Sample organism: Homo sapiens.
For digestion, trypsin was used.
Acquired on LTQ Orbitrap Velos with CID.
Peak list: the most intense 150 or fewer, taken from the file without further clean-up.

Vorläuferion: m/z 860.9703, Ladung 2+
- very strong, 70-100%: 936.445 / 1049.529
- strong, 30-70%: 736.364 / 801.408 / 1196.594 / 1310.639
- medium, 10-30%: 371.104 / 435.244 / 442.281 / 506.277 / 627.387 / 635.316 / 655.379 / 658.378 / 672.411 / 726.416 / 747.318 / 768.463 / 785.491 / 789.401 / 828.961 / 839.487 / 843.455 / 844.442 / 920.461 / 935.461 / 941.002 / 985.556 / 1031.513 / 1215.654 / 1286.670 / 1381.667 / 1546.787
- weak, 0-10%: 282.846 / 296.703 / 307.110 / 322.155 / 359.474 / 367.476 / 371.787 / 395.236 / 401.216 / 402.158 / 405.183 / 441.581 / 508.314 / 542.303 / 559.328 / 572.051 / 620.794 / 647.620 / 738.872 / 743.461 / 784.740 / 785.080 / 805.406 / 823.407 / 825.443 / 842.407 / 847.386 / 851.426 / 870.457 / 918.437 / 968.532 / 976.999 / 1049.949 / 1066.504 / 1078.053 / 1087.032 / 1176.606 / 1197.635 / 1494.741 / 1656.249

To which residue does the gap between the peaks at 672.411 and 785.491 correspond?
The gap is 113.080, which matches leucine or isoleucine (L/I), residue mass 113.084.

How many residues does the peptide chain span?
15 residues in total.

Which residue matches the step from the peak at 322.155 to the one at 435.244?
Here the gap is 113.089, a match for leucine or isoleucine (L/I) with its residue mass of 113.084.

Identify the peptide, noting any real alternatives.
ILLANFLAQ[+0.9840]TEALM[+15.9949]R - 0.98

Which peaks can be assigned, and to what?
y2 322.16; y3 435.24; y4 506.28; b5-NH3 508.31; y5 635.32; b6-NH3 655.38; b6 672.41; y6 736.36; y13-H2O++ 738.87; b7-NH3 768.46; b7 785.49; y7-CH4SO 801.41; b8-NH3 839.49; y7-H2O 847.39; y8-H2O 918.44; y8 936.45; b9-NH3 968.53; b9 985.56; y9-H2O 1031.51; y9 1049.53; y10 1196.59; b11-H2O 1197.64; b11 1215.65; y11 1310.64; y12 1381.67; y13 1494.74; b14 1546.79

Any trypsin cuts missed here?
Zero.

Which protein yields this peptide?
Glucose-6-phosphate isomerase (GPI, P06744), residues 424 to 438.

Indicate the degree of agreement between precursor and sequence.
Calc. m/z 860.9687, error +1.8 ppm.